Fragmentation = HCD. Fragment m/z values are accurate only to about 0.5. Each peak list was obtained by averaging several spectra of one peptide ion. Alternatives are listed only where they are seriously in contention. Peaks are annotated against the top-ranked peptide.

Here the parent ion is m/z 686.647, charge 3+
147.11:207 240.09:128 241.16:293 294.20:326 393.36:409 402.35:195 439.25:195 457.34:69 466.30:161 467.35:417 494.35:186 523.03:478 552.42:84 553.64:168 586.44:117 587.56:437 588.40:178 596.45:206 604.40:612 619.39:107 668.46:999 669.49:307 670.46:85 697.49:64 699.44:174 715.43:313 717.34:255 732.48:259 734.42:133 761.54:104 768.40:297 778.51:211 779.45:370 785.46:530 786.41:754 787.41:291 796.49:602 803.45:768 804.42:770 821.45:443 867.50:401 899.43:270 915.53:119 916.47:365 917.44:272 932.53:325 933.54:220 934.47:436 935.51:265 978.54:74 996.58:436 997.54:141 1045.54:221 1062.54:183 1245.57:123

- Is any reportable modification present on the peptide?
  Yes, record oxidation on M17.

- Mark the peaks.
  147.11 (y1), 294.20 (y2), 494.35 (y4), 668.46 (y6), 796.49 (y7), 867.50 (y8), 996.58 (y9), 734.42 (b6), 821.45 (b7), 934.47 (b8), 1062.54 (b9), 596.45 (b10^2+), 778.51 (y7-18), 978.54 (y9-18), 697.49 (y13-18^2+), 466.30 (b4-18), 717.34 (b6-17), 803.45 (b7-18), 804.42 (b7-17), 916.47 (b8-18), 1045.54 (b9-17), 523.03 (b9-18^2+), 587.56 (b10-18^2+), 1245.57 (b11-17), 619.39 (y11^2+ or a5), 669.49 (y6 M+1), 935.51 (b8 M+1), 997.54 (y9 M+1)

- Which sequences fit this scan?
  QSMHYSSLQEAQSSLSM[Oxidation]K (99%)

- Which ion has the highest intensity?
  The ion y6 accounts for m/z 668.46: the last 6 residues (SSLSMK), charge 1+.

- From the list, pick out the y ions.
  y1, y2, y4, y6, y7, y8 and y9.

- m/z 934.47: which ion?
  The peak at m/z 934.47 is assigned to b8, which represents the first 8 residues (QSMHYSSL), charge 1+.

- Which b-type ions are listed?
  b6, b7, b8, b9 and b10.